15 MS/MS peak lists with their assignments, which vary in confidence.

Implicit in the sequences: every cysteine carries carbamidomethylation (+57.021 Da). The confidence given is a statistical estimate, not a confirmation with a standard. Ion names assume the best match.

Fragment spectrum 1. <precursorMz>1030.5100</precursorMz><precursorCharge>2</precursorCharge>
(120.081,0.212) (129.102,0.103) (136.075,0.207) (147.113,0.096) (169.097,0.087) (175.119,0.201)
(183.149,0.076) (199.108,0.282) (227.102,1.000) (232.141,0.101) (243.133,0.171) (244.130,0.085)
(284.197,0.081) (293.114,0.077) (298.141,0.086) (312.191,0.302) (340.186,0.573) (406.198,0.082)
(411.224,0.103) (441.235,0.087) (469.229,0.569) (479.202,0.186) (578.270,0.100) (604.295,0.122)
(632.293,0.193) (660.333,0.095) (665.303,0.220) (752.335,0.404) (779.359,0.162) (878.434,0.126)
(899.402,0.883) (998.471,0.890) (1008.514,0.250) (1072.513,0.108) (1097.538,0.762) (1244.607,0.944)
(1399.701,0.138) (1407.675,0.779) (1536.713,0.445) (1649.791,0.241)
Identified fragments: y1 +R = 175.119; y2 +G = 232.141; y4 +SC = 479.202; y5 +V = 578.270; y6 +S = 665.303; y7 +S = 752.335; y8 +F = 899.402; y9 +V = 998.471; y10 +V = 1097.538; y11 +F = 1244.607; y12 +Y = 1407.675; y13 +E = 1536.713; y14 +L = 1649.791; b4 = 411.224; int(AP) = 169.097; int(PE-CO) = 199.108; int(PE) = 227.102; int(EL) = 243.133; int(EY) = 293.114; int(APE) = 298.141; int(PEL) = 340.186; int(LEY) = 406.198; int(PELE) = 469.229; int(PELEY) = 632.293; int(PELEYF) = 779.359; F immonium = 120.081; Y immonium = 136.075
Sequence: LAPELEYFVVFSSVSCGR
Conf.: confident, 99%
Could also be: none
Modifications: only the fixed ones; Elemental formula: C94H142N22O28S; Calculated monoisotopic mass: 2059.0085 Da

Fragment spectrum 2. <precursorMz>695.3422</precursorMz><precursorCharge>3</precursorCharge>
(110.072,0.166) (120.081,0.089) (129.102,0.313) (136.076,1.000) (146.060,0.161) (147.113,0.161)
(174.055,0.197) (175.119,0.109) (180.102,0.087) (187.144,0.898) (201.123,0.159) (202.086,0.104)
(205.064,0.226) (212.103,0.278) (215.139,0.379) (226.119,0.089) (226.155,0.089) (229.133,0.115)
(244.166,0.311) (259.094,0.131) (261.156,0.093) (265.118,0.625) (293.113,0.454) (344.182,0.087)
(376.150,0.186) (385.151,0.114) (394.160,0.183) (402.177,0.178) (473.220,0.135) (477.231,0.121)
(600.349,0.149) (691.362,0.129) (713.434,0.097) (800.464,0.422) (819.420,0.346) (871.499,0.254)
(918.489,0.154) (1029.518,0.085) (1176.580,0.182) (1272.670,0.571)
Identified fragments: y1 +K = 147.113; y2 +P = 244.166; y5 +NNK = 600.349; y6 +L = 713.434; y7 +S = 800.464; y8 +A = 871.499; y11 +PNW[+3.9949] = 1272.670; b2 +YE = 293.113; b3 +T = 394.160; y1-H2O = 129.102; y2-H2O = 226.155; b3-H2O = 376.150; a2 = 265.118; int(TL-CO) = 187.144; int(SL) = 201.123; int(M[+15.9949]G) = 205.064; int(PN) = 212.103; int(TL) = 215.139; int(ETL) = 344.182; int(PNW[+3.9949]) = 402.177; Y immonium = 136.076
Sequence: YETLM[+15.9949]GTPNW[+3.9949]ASLNNKPK
Conf.: fairly confident, 85%
Could also be: none of these (doubtful, 15%)
Modifications: oxidation on M5 and oxidation to kynurenine on W10; Elemental formula: C91H142N24O30S; Calculated monoisotopic mass: 2083.0044 Da

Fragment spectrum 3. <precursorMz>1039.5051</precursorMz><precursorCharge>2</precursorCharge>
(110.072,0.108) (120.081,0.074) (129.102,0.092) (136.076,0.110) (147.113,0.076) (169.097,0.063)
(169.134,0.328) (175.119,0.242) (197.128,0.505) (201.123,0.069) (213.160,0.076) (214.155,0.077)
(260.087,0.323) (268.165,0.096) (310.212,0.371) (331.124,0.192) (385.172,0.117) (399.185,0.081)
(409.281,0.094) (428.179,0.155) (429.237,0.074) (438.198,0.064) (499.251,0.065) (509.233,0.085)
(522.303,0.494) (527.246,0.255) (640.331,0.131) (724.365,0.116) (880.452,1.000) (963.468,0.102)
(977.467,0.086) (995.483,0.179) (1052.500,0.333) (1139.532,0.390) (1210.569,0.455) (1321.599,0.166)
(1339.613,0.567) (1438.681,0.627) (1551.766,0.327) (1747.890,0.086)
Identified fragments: y1 +R = 175.119; y4 +SLF = 522.303; y6 +SD = 724.365; y8 +GV = 880.452; y9 +N[+0.9840] = 995.483; y10 +G = 1052.500; y11 +S = 1139.532; y12 +A = 1210.569; y13 +E = 1339.613; y14 +V = 1438.681; y15 +I = 1551.766; y17 +PV = 1747.890; b3 +SGD = 260.087; b4 +A = 331.124; b5 +P = 428.179; b6 +V = 527.246; b7 +I = 640.331; y9-H2O = 977.467; y13-H2O = 1321.599; b6-H2O = 509.233; a6 = 499.251; int(AP) = 169.097; int(PV-CO) = 169.134; int(PV) = 197.128; int(SL) = 201.123; int(VI) = 213.160; int(APV) = 268.165; int(PVI) = 310.212; int(PVIV) = 409.281; F immonium = 120.081
Sequence: SGDAPVIVEASGN[+0.9840]GVSDSLFR
Conf.: confident, 99%
Could also be: none
Modifications: deamidation on N13; Elemental formula: C88H140N24O34; Calculated monoisotopic mass: 2076.9964 Da

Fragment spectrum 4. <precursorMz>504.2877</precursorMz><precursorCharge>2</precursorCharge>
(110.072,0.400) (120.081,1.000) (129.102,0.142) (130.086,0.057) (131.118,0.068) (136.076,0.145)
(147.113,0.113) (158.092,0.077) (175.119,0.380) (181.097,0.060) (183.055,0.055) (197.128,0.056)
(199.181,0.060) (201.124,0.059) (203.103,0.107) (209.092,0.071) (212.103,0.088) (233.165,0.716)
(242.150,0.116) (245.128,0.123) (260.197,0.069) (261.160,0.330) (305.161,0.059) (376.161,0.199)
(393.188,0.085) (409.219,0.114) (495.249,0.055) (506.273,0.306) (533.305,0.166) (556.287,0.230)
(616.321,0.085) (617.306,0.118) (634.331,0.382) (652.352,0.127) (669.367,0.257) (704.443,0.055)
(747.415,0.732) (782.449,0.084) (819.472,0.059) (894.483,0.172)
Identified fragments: y1 +R = 175.119; y2 +W[+31.9898] = 393.188; y3 +I = 506.273; y4 +Q = 634.331; y5 +L = 747.415; y6 +F = 894.483; b2 +LF = 261.160; y1-NH3 = 158.092; y2-NH3 = 376.161; y4-H2O = 616.321; y4-NH3 = 617.306; a2 = 233.165; int(LQ) = 242.150; F immonium = 120.081
Sequence: LFLQIW[+31.9898]R
Conf.: fairly confident, 90%
Could also be: none
Modifications: dioxidation on W6; Elemental formula: C49H74N12O11; Calculated monoisotopic mass: 1006.5600 Da

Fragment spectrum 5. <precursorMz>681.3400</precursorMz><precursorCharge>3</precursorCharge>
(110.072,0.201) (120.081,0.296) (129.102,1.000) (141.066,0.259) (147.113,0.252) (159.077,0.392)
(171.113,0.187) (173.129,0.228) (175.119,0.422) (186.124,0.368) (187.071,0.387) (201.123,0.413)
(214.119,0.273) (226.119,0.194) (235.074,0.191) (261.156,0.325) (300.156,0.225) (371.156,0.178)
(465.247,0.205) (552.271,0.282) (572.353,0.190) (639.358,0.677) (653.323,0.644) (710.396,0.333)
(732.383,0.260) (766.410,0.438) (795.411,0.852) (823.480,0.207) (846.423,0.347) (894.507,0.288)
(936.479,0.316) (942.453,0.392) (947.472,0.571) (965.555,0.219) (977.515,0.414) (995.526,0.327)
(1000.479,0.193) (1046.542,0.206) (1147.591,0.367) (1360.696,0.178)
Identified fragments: y1 +K = 147.113; y2 +N = 261.156; y4 +GF = 465.247; y6 +TS = 653.323; y7 +I = 766.410; y9 +SM[+15.9949] = 1000.479; b2 +GE = 187.071; b9 = 942.453; y1-H2O = 129.102; y9-CH4SO = 936.479; b4-H2O = 371.156; b6-NH3++ = 300.156; a2 = 159.077; F immonium = 120.081
Sequence: GETTVKPDNVSM[+15.9949]ITSGFNK as its M+1 isotope
Conf.: fairly confident, 90%
Could also be: none
Modifications: oxidation on M12; Elemental formula: C86H141N23O32S; Calculated monoisotopic mass: 2039.9834 Da

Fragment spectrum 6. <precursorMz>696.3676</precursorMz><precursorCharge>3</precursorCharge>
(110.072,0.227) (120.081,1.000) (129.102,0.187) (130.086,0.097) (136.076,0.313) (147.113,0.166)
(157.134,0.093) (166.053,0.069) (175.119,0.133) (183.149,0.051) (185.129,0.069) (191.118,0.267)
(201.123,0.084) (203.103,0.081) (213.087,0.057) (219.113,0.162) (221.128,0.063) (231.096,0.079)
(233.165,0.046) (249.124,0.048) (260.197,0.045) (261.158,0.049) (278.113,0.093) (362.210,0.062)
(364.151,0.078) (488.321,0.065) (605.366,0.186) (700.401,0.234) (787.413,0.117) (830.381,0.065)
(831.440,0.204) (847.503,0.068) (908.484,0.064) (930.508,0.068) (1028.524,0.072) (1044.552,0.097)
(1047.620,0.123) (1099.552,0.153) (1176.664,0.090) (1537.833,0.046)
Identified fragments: y1 +K = 147.113; y2 +L = 260.197; y5 +PFT = 605.366; y7 +NK = 847.503; y9 +SL = 1047.620; y10 +E = 1176.664; y13 +FDV = 1537.833; b2 +FA = 219.113; y1-H2O = 129.102; y1-NH3 = 130.086; a2 = 191.118; int(SL) = 201.123; int(TE-CO) = 203.103; int(TE-H2O) = 213.087; int(TF-CO) = 221.128; int(TE) = 231.096; int(TF) = 249.124; int(FTL) = 362.210; int(TFD) = 364.151; F immonium = 120.081
Sequence: FATETFDVESLNKPFTLK
Conf.: fairly confident, 90%
Could also be: none
Modifications: none; Elemental formula: C97H147N21O30; Calculated monoisotopic mass: 2086.0623 Da

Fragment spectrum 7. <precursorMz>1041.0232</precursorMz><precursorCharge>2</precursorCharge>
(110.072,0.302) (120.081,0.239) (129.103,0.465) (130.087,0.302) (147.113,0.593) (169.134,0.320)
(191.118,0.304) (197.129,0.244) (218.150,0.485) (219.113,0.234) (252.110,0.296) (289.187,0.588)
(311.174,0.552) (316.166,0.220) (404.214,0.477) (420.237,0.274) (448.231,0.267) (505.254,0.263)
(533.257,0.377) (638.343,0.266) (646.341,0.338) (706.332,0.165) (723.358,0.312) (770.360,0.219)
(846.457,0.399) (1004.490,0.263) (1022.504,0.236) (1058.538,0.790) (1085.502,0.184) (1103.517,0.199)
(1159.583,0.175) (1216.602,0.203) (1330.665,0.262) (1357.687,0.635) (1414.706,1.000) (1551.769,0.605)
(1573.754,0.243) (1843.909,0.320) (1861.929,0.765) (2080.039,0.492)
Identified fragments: y1 +K = 147.113; y2 +A = 218.150; y3 +A = 289.187; y4 +D = 404.214; y5 +E = 533.257; y6 +L = 646.341; y8 +SL = 846.457; y10 +PD = 1058.538; y11 +T = 1159.583; y13 +PT = 1357.687; y14 +G = 1414.706; y15 +H = 1551.769; y18 +PVN = 1861.929; b2 +AF = 219.113; b3 +P = 316.166; b7 = 723.358; b10 +PTT = 1022.504; y1-H2O = 129.103; y1-NH3 = 130.087; y18-H2O = 1843.909; b7-NH3 = 706.332; b10-H2O = 1004.490; a2 = 191.118; p = 2080.039; int(PV-CO) = 169.134; int(PV) = 197.129; int(NH) = 252.110; int(PVN) = 311.174; int(PVNH) = 448.231; int(PVNHG) = 505.254; H immonium = 110.072; F immonium = 120.081
Sequence: AFPVNHGPTTPDSLLEDAAK as its M+1 isotope
Conf.: confident, 99%
Could also be: none
Modifications: none; Elemental formula: C92H142N24O31; Calculated monoisotopic mass: 2079.0273 Da

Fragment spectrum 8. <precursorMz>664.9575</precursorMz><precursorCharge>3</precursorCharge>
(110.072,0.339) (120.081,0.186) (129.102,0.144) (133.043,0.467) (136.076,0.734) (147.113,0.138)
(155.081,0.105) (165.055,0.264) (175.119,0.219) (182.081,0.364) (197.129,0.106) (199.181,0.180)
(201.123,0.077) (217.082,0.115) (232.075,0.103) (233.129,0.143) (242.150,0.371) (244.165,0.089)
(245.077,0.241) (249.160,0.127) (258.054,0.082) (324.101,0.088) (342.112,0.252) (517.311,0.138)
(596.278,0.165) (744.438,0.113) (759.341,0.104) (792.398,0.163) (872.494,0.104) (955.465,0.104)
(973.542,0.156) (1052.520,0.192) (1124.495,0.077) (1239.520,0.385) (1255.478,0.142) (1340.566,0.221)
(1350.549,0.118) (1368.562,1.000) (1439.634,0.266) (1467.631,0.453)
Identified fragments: y1 +Y = 182.081; y2 +C = 342.112; b10 = 1124.495; b11 +D = 1239.520; b12 +E = 1368.562; b13 +V = 1467.631; y2-H2O = 324.101; b12-H2O = 1350.549; a3 = 244.165; a12 = 1340.566; a13 = 1439.634; int(DE-CO) = 217.082; int(AC) = 232.075; int(DE) = 245.077; H immonium = 110.072; F immonium = 120.081; C(cam) immonium = 133.043; Y immonium = 136.076
Sequence: IGTHDGVFHCDEVLACY
Conf.: fairly confident, 90%
Could also be: none
Modifications: only the fixed ones; Elemental formula: C86H125N23O28S2; Calculated monoisotopic mass: 1991.8506 Da

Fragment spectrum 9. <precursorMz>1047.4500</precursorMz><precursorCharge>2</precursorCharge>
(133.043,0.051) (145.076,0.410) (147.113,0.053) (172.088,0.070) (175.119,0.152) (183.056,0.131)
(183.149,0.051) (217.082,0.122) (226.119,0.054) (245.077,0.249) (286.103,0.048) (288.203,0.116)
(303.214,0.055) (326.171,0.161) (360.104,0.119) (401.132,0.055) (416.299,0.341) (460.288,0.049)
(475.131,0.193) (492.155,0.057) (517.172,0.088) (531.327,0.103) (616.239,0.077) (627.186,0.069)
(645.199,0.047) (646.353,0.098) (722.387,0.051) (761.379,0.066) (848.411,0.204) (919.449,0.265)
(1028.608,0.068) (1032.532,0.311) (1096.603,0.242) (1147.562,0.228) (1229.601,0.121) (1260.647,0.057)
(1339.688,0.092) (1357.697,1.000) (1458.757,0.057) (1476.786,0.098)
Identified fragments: y1 +K = 147.113; y2 +R = 303.214; y3 +I = 416.299; y4 +D = 531.327; y5 +D = 646.353; y6 +D = 761.379; y7 +S = 848.411; y8 +A = 919.449; y9 +L = 1032.532; y10 +D = 1147.562; y11 +L = 1260.647; y12 +P = 1357.697; y13 +T = 1458.757; b2 +DE = 245.077; b3 +D = 360.104; b4 +D = 475.131; y12-H2O = 1339.688; a2 = 217.082; int(PLD) = 326.171; C(cam) immonium = 133.043
Sequence: DEDDCTPLDLASDDDIRK as its M+1 isotope
Conf.: confident, 99%
Could also be: none
Modifications: only the fixed ones; Elemental formula: C83H133N23O38S; Calculated monoisotopic mass: 2091.8903 Da

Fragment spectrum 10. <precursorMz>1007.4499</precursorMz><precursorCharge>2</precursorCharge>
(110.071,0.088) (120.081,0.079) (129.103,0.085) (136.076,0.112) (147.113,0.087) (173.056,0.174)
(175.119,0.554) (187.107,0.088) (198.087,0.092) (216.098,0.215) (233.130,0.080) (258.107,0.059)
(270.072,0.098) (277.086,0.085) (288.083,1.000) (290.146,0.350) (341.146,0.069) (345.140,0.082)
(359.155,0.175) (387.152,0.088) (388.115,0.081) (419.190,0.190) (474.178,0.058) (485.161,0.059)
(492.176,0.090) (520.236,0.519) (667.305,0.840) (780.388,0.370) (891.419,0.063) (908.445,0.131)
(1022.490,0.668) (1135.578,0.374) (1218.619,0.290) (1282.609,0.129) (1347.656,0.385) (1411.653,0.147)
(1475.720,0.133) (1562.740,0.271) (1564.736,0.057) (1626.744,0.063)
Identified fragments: y1 +R = 175.119; y2 +D = 290.146; y3 +E = 419.190; y4 +T = 520.236; y5 +F = 667.305; y6 +I = 780.388; y7 +Q = 908.445; y8 +N = 1022.490; y9 +I = 1135.578; y10 +M[+15.9949] = 1282.609; y11 +E = 1411.653; y13 +SQ = 1626.744; b2 +DG = 173.056; b3 +D = 288.083; b4 +V = 387.152; b5 +S = 474.178; y7-NH3 = 891.419; y10-CH4SO = 1218.619; y11-CH4SO = 1347.656; y12-CH4SO = 1475.720; y13-CH4SO = 1562.740; b3-H2O = 270.072; a4 = 359.155; int(VS) = 187.107; int(SQ-H2O) = 198.087; int(SQ) = 216.098; int(QE) = 258.107; int(EM[+15.9949]) = 277.086; int(SQE) = 345.140; int(SQEM[+15.9949]) = 492.176; F immonium = 120.081
Sequence: DGDVSQEM[+15.9949]INQIFTEDR as its M+1 isotope
Conf.: confident, 99%
Could also be: none
Modifications: oxidation on M8; Elemental formula: C82H129N23O34S; Calculated monoisotopic mass: 2011.8793 Da

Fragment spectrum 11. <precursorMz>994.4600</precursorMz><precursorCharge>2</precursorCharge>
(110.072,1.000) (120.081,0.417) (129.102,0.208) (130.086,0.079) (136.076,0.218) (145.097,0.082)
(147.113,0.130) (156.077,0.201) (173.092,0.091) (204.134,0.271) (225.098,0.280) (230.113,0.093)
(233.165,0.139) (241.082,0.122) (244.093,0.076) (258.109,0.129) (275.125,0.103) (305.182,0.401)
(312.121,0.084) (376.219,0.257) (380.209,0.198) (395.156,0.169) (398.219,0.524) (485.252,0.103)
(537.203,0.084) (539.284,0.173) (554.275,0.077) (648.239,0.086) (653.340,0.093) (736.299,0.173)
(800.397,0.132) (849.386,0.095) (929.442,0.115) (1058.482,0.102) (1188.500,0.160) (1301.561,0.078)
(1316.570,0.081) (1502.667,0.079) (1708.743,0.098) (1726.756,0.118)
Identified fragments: y1 +K = 147.113; y2 +G = 204.134; y3 +T = 305.182; y4 +A = 376.219; y5 +Y = 539.284; y11 = 1316.570; y13 +SV = 1502.667; y15 +HS = 1726.756; b3 +FIH = 398.219; b4 +S = 485.252; b7 +SVE = 800.397; b8 +E = 929.442; b9 +E = 1058.482; b11 +EN = 1301.561; y1-H2O = 129.102; y1-NH3 = 130.086; y15-H2O = 1708.743; b3-H2O = 380.209; b5-H2O = 554.275; b6-H2O = 653.340; a2 = 233.165; int(AT-CO) = 145.097; int(AT) = 173.092; int(HS) = 225.098; int(ATG) = 230.113; int(EN) = 244.093; H immonium = 110.072; F immonium = 120.081; Y immonium = 136.076
Sequence: FIHSSVEEEENFYATGK as its M+1 isotope
Conf.: confident, 99%
Could also be: none
Modifications: none; Elemental formula: C89H127N21O31; Calculated monoisotopic mass: 1985.9007 Da

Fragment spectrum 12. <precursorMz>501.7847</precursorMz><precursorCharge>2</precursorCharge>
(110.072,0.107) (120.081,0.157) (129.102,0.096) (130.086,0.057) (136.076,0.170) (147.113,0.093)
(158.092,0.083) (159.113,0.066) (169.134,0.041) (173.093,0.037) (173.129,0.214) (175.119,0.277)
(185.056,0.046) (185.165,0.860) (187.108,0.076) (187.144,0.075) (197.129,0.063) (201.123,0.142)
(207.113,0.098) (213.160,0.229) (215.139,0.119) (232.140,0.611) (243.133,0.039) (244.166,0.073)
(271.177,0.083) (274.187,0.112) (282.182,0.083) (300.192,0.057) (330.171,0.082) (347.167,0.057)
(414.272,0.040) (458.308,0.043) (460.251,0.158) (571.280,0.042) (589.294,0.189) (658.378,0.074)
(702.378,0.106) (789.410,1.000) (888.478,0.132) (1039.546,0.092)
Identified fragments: y1 +R = 175.119; y2 +G = 232.140; y3 +D = 347.167; y4 +I = 460.251; y5 +E = 589.294; y6 +L = 702.378; y7 +S = 789.410; y8 +V = 888.478; b2 +IV = 213.160; b3 +S = 300.192; y1-NH3 = 158.092; y5-H2O = 571.280; b3-H2O = 282.182; a2 = 185.165; int(VS-CO) = 159.113; int(SL-CO) = 173.129; int(VS) = 187.108; int(SL) = 201.123; int(LE-CO) = 215.139; int(LE) = 243.133
Sequence: IVSLEIDGR as its M+1 isotope
Conf.: confident, 99%
Could also be: none
Modifications: none; Elemental formula: C43H76N12O15; Calculated monoisotopic mass: 1000.5553 Da

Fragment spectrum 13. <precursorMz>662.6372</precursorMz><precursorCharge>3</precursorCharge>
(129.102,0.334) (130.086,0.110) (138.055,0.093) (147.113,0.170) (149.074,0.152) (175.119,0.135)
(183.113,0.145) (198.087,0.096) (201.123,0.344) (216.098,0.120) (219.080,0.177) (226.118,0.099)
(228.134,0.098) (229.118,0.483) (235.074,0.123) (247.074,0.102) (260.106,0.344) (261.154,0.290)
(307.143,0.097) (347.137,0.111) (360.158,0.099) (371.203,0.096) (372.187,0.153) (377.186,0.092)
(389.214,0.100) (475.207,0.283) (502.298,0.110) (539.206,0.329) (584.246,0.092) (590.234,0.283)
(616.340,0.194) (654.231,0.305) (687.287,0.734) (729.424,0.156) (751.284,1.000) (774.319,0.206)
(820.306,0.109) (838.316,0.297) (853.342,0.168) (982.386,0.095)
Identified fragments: y1 +K = 147.113; y2 +N = 261.154; y3 +Q = 389.214; y4 +I = 502.298; y5 +N = 616.340; y6 +L = 729.424; b2 +MS = 219.080; b7 = 853.342; b8 +E = 982.386; y1-H2O = 129.102; y1-NH3 = 130.086; y3-H2O = 371.203; y3-NH3 = 372.187
Sequence: MSM[+31.9898]KEVDEQM[+15.9949]LNIQNK
Conf.: leaning, 75%
Could also be: none of these (doubtful, 25%)

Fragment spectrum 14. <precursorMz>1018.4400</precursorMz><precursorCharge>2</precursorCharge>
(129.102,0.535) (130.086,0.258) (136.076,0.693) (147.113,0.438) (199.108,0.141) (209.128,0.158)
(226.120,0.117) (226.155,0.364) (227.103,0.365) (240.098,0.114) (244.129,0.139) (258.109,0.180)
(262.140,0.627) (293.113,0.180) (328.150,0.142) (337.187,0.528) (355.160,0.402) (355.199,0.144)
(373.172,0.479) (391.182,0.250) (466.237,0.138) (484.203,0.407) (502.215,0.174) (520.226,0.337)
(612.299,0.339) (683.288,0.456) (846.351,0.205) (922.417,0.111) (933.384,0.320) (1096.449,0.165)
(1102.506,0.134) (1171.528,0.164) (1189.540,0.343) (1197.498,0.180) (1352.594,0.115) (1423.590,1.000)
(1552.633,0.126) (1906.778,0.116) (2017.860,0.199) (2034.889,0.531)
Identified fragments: y1 +K = 147.113; y2 +D = 262.140; y3 +E = 391.182; y4 +E = 520.226; y5 +Y = 683.288; y6 +Y = 846.351; y7 +S = 933.384; y8 +Y = 1096.449; y9 +T = 1197.498; y11 +PE = 1423.590; y12 +E = 1552.633; y15 +PEQ = 1906.778; b2 +KP = 226.155; b3 +E = 355.199; b5 +QE = 612.299; b9 = 1102.506; b10 +S = 1189.540; b11 +Y = 1352.594; y1-H2O = 129.102; y1-NH3 = 130.086; y2-H2O = 244.129; y3-H2O = 373.172; y4-H2O = 502.215; b2-NH3 = 209.128; b3-H2O = 337.187; b8-NH3 = 922.417; b10-H2O = 1171.528; p = 2034.889; int(PE-CO) = 199.108; int(PE) = 227.103; int(EQ-H2O) = 240.098; int(EQ) = 258.109; int(YE) = 293.113; int(PET) = 328.150; int(PEQ) = 355.160; int(PEQE) = 484.203; Y immonium = 136.076
Sequence: KPEQEPETYSYYEEDK as its M+1 isotope
Conf.: fairly confident, 90%
Could also be: none
Modifications: none; Elemental formula: C90H127N19O35; Calculated monoisotopic mass: 2033.8742 Da

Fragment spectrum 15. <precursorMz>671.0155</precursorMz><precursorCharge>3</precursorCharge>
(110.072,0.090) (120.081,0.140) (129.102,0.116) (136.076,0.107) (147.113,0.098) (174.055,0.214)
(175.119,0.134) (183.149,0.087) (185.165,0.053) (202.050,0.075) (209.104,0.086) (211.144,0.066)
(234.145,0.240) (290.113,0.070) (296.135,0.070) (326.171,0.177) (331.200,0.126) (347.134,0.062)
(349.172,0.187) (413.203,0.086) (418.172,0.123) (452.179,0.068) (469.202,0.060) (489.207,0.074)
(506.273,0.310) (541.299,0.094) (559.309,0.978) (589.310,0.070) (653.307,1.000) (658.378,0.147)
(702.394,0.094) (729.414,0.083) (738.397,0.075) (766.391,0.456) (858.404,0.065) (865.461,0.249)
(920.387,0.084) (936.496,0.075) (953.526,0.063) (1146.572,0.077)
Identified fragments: y1 +K = 147.113; y2 +S = 234.145; y3 +D = 349.172; y5 +PL = 559.309; y6 +V = 658.378; y7 +A = 729.414; y10 +AW[+31.9898]Q = 1146.572; b2 +HA = 209.104; b3 +S = 296.135; b5 +PL = 506.273; b6 +M[+15.9949] = 653.307; b7 +L = 766.391; b8 +V = 865.461; b9 +A = 936.496; y1-H2O = 129.102; y5-H2O = 541.299; b6-CH4SO = 589.310; b7-CH4SO = 702.394; a7 = 738.397; int(PL-CO) = 183.149; int(PL) = 211.144; int(AW[+31.9898]) = 290.113; int(PLD) = 326.171; int(W[+31.9898]Q) = 347.134; int(PLDS) = 413.203; int(AW[+31.9898]Q) = 418.172; int(AW[+31.9898]QA) = 489.207; H immonium = 110.072
Sequence: HASPLM[+15.9949]LVAW[+31.9898]QAVPLDSK
Conf.: fairly confident, 85%
Could also be: none of these (doubtful, 15%)
Modifications: oxidation on M6 and dioxidation on W10; Elemental formula: C90H143N23O27S; Calculated monoisotopic mass: 2010.0244 Da

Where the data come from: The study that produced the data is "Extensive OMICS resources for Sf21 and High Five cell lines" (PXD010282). The study's record names Spodoptera frugiperda and Trichoplusia ni. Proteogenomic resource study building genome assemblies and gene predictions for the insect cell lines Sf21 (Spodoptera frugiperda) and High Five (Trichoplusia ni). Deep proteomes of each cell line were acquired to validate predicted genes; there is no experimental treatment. The digestion used trypsin. Processing: isotope clusters collapsed and converted to charge 1; other peaks left as measured.